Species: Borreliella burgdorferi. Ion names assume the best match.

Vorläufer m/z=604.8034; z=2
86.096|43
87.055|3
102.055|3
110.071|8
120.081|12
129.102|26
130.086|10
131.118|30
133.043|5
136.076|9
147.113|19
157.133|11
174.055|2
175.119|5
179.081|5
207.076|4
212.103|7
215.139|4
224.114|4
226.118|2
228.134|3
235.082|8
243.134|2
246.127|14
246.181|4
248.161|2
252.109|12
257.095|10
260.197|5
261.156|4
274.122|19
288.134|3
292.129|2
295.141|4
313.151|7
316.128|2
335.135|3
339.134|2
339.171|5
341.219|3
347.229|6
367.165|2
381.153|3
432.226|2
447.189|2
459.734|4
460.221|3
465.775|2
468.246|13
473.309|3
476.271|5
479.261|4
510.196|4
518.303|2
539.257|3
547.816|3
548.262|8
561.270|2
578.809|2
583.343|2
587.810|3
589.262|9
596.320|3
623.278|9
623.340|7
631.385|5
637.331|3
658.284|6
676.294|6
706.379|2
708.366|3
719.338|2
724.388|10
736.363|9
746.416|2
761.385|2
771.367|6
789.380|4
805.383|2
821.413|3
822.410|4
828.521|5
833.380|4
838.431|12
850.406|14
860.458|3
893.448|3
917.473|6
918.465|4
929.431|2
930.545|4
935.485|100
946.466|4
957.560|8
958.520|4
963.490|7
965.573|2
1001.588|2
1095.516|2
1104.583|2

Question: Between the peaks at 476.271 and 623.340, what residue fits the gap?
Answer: The distance between the peaks is 147.069, which fits the residue mass of phenylalanine (F), 147.068.

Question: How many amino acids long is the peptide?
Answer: Number of residues: 10.

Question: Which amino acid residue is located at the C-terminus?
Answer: K, that is, lysine.

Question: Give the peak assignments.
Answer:
86.096 → imm. L/I
87.055 → imm. N
102.055 → imm. E
120.081 → imm. F
129.102 → y1-H2O+
130.086 → y1-NH3+
133.043 → imm. C(cam)
147.113 → y1+
212.103 → internal-PN
246.127 → a2+
260.197 → y2+
274.122 → b2+
295.141 → internal-PNT-H2O
313.151 → internal-PNT
347.229 → y3+
459.734 → y8-NH3++
460.221 → internal-PNTF
468.246 → y8++
476.271 → y4+
539.257 → y9-H2O++
548.262 → y9++
589.262 → internal-PNTFE
623.340 → y5+
676.294 → internal-PNTFES
706.379 → y6-H2O+
724.388 → y6+
838.431 → y7+
917.473 → y8-H2O+
918.465 → y8-NH3+
935.485 → y8+
1095.516 → y9+

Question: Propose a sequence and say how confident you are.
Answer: IC(+57.02)PNTFESIK
Conf.: 99%
Not ruled out: none

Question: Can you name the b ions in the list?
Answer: b2.

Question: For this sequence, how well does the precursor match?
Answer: That is an error of +1.3 ppm, since the calculated m/z is 604.8026.

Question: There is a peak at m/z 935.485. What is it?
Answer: Peak m/z 935.485 -> y8+: the last 8 residues (PNTFESIK), charge 1+.